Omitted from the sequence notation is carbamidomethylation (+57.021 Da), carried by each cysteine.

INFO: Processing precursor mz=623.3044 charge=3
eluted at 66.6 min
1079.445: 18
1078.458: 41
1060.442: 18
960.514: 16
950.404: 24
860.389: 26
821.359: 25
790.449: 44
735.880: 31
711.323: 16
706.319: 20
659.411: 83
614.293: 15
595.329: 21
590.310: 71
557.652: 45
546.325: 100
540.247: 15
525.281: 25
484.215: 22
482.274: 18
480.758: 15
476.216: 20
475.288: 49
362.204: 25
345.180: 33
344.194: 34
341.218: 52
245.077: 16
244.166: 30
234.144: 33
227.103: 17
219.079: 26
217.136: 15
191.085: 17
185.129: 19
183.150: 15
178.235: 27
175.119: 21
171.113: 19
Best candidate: MSMKEVDEQMLAIQSK
Probability correct: 99%
Modifications: none | Molecular formula: C77H134N20O27S3 | Mass error: +1.3 ppm | Bond coverage: 10 of 15 | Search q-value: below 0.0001 | Organism: Mus musculus | Neutral mass: 1866.891 Da | Order not shown by the fragments: M1-S2, M3-V6, S15-K16
Peak assignments:
1079.445: 18 n/a
1078.458: 41 b9
1060.442: 18 b9-H2O
960.514: 16 n/a
950.404: 24 b8
860.389: 26 n/a
821.359: 25 b7
790.449: 44 y7
735.880: 31 n/a
711.323: 16 n/a
706.319: 20 b6
659.411: 83 y6
614.293: 15 n/a
595.329: 21 n/a
590.310: 71 n/a
557.652: 45 n/a
546.325: 100 y5
540.247: 15 n/a
525.281: 25 n/a
484.215: 22 n/a
482.274: 18 n/a
480.758: 15 n/a
476.216: 20 int(SMKE)
475.288: 49 y4
362.204: 25 y3
345.180: 33 y3-NH3
344.194: 34 y3-H2O
341.218: 52 n/a
245.077: 16 int(DE)
244.166: 30 n/a
234.144: 33 y2
227.103: 17 n/a
219.079: 26 b2
217.136: 15 n/a
191.085: 17 a2
185.129: 19 int(LA)
183.150: 15 n/a
178.235: 27 n/a
175.119: 21 n/a
171.113: 19 n/a

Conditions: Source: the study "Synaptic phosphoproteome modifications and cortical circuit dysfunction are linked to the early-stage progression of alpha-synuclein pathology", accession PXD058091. Source organism: Mus musculus. Conditions of this sample: strain: C57; material: sensorimotor cortex homogenate; treatment: monomeric alpha-synuclein (control); time: 3 months post-injection; extract: phosphopeptide enrichment (PolyMAC). Digested with trypsin. Data were collected with HCD fragmentation on Orbitrap Fusion Lumos.